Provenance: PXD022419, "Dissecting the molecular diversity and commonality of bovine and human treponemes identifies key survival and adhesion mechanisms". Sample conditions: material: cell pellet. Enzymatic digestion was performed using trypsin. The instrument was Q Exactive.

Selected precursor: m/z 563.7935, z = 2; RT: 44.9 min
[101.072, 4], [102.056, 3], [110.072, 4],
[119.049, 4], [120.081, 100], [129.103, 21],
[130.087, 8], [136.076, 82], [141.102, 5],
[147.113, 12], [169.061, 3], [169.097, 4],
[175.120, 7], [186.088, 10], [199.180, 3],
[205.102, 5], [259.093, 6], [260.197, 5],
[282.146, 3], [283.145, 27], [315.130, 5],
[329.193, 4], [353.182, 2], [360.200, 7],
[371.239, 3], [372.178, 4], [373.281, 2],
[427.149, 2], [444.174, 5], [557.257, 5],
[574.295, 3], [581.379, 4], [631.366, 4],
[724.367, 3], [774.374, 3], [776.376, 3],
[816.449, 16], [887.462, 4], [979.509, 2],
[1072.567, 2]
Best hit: FYGQEELIK 99%
Mods: none | Elemental formula: C53H79N11O16 | Bonds covered: 6 of 8
Interpreted peaks:
147.113 → y1
260.197 → y2
373.281 → y3
631.366 → y5
816.449 → y7
979.509 → y8
129.103 → y1-H2O
130.087 → y1-NH3
283.145 → a2
186.088 → int(GQ)
259.093 → int(EE)
315.130 → int(GQE)
372.178 → int(EEL)
444.174 → int(GQEE)
101.072 → immonium Q
102.056 → immonium E
120.081 → immonium F
136.076 → immonium Y